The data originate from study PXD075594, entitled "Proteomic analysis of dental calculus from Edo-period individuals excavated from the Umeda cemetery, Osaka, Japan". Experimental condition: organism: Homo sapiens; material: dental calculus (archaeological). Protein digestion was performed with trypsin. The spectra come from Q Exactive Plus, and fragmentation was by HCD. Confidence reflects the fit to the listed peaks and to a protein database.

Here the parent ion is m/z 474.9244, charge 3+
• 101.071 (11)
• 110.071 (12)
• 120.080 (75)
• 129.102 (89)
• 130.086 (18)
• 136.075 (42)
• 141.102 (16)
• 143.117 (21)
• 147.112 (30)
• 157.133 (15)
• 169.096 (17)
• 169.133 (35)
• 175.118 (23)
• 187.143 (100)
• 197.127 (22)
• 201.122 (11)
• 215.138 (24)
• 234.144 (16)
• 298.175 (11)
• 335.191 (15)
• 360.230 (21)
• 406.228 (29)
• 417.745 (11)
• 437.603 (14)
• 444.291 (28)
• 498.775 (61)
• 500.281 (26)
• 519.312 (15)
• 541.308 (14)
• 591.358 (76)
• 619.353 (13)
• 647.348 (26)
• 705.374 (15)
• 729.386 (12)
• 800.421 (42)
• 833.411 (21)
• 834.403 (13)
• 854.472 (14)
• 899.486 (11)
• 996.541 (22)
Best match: TRQ(deam)LFADAIATSK
Conf.: 0.50
Other contenders: TRQ(deam)IFADAIATSK, probability 0.50
Leucine and isoleucine cannot be told apart here.
Measured neutral mass: 1421.751 Da
Ion assignments under the best match:
immonium F	120.080
y1-H2O+	129.102
y1-NH3+	130.086
y1+	147.112
y2+	234.144
y3+	335.191
y4+	406.228
b4+	500.281
y5+	519.312
a5+	619.353
b5+	647.348
y7+	705.374
b7+	833.411